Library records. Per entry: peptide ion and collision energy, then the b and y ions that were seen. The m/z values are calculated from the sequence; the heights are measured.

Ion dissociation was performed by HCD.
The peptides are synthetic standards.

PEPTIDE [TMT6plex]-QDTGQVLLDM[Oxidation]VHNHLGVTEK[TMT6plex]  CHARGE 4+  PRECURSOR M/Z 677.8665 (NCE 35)
<peaks>
- 1263.701=4% <y9>
- 1199.647=6% <b9>
- 1126.642=12% <y8>
- 1012.599=15% <y7>
- 971.536=18% <b7>
- 926.003=13% <y14²⁺>
- 875.540=18% <y6>
- 869.461=15% <y13²⁺>
- 858.452=54% <b6>
- 848.930=3% <b13²⁺>
- 812.919=14% <y12²⁺>
- 762.456=55% <y5>
- 759.383=100% <b5>
- 755.406=8% <y11²⁺>
- 705.434=11% <y4>
- 681.888=5% <y10²⁺>
- 632.354=16% <y9²⁺>
- 631.325=22% <b4>
- 606.366=39% <y3>
- 574.303=23% <b3>
- 563.825=4% <y8²⁺>
- 506.803=2% <y7²⁺>
- 505.318=20% <y2>
- 473.256=13% <b2>
- 376.276=32% <y1>
- 358.229=6% <b1>
</peaks>

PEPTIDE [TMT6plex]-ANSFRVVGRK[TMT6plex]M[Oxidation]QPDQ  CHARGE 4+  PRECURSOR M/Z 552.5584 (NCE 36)
<peaks>
- 502.282=100% <b3>
- 415.250=33% <b2>
- 403.230=67% <b5²⁺>
- 402.215=67% <y8³⁺>
- 359.156=67% <y3>
- 147.076=67% <y1>
</peaks>

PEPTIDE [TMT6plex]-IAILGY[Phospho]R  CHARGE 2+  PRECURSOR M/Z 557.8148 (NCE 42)
<peaks>
- 772.375=54% <y6>
- 701.338=21% <y5>
- 697.481=28% <b5>
- 640.460=23% <b4>
- 588.254=29% <y4>
- 527.375=83% <b3>
- 475.170=22% <y3>
- 418.149=7% <y2>
- 414.291=100% <b2>
- 343.254=69% <b1>
- 175.119=75% <y1>
</peaks>

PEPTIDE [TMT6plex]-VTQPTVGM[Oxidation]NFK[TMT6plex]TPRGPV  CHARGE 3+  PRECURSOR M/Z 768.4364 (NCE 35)
<peaks>
- 1448.788=3% <y11>
- 1244.731=6% <y9>
- 1130.688=6% <y8>
- 988.035=11% <y16²⁺>
- 983.620=12% <y7>
- 912.535=13% <b7>
- 889.997=4% <b12²⁺>
- 873.482=20% <y14²⁺>
- 855.514=14% <b6>
- 839.474=5% <b11²⁺>
- 774.432=3% <y12²⁺>
- 756.445=23% <b5>
- 724.898=4% <y11²⁺>
- 626.362=16% <y6>
- 622.869=15% <y9²⁺>
- 565.848=10% <y8²⁺>
- 558.345=100% <b3>
- 525.314=49% <y5>
- 492.314=8% <y7²⁺>
- 430.286=36% <b2>
- 329.239=70% <b1>
- 272.160=7% <y3>
- 215.139=12% <y2>
</peaks>

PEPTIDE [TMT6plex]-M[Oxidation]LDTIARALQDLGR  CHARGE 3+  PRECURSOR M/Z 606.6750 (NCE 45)
<peaks>
- 772.431=23% <y7>
- 721.410=4% <y13²⁺>
- 701.394=12% <y6>
- 664.868=4% <y12²⁺>
- 607.354=20% <y11²⁺>
- 605.317=5% <b3>
- 588.310=10% <y5>
- 556.830=12% <y10²⁺>
- 500.288=3% <y9²⁺>
- 490.290=2% <b2>
- 464.770=1% <y8²⁺>
- 460.251=9% <y4>
- 377.206=4% <b1>
- 345.224=100% <y3>
- 232.140=9% <y2>
- 175.119=47% <y1>
</peaks>

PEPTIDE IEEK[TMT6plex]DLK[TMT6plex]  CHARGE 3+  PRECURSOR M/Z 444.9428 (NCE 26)
<peaks>
- 844.461=3% <b5>
- 610.369=56% <y6²⁺>
- 604.387=19% <y3>
- 545.847=100% <y5²⁺>
- 489.360=18% <y2>
- 481.326=28% <y4²⁺>
- 479.276=3% <b6²⁺>
- 422.734=14% <b5²⁺>
- 376.276=56% <y1>
- 372.177=4% <b3>
- 365.221=9% <b4²⁺>
- 243.134=28% <b2>
</peaks>

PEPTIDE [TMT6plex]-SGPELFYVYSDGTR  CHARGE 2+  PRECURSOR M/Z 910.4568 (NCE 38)
<peaks>
- 1503.711=1% <y13>
- 1220.595=2% <y10>
- 1122.603=3% <b8>
- 1107.510=3% <y9>
- 1023.535=7% <b7>
- 960.442=3% <y8>
- 860.472=11% <b6>
- 797.379=2% <y7>
- 713.403=12% <b5>
- 698.310=3% <y6>
- 600.319=15% <b4>
- 535.247=3% <y5>
- 448.215=2% <y4>
- 374.224=14% <b2>
- 333.188=100% <y3>
- 317.202=20% <b1>
- 276.167=2% <y2>
- 175.119=22% <y1>
</peaks>

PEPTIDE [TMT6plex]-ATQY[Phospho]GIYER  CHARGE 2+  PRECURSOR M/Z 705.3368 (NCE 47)
<peaks>
- 943.449=3% <b6>
- 880.360=4% <y6>
- 830.365=21% <b5>
- 773.343=13% <b4>
- 637.330=7% <y5>
- 580.309=3% <y4>
- 530.314=49% <b3>
- 467.225=16% <y3>
- 402.255=28% <b2>
- 304.162=15% <y2>
- 301.207=39% <b1>
- 175.119=100% <y1>
</peaks>

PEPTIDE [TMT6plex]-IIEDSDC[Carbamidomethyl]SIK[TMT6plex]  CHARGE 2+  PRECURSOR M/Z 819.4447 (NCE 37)
<peaks>
- 1295.635=6% <y9>
- 1262.614=16% <b9>
- 1182.551=3% <y8>
- 1149.530=6% <b8>
- 1053.508=7% <y7>
- 938.481=12% <y6>
- 902.467=10% <b6>
- 851.449=4% <y5>
- 787.440=4% <b5>
- 736.422=15% <y4>
- 700.408=18% <b4>
- 585.381=9% <b3>
- 576.392=6% <y3>
- 489.360=6% <y2>
- 456.338=10% <b2>
- 376.276=100% <y1>
- 343.254=30% <b1>
</peaks>

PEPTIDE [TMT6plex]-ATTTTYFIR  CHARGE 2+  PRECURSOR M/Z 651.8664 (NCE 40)
<peaks>
- 1128.614=8% <b8>
- 1015.530=11% <b7>
- 901.478=3% <y7>
- 868.461=16% <b6>
- 800.430=4% <y6>
- 705.398=27% <b5>
- 699.382=4% <y5>
- 604.350=9% <b4>
- 598.335=4% <y4>
- 503.303=8% <b3>
- 435.271=2% <y3>
- 402.255=4% <b2>
- 301.207=27% <b1>
- 288.203=8% <y2>
- 175.119=100% <y1>
</peaks>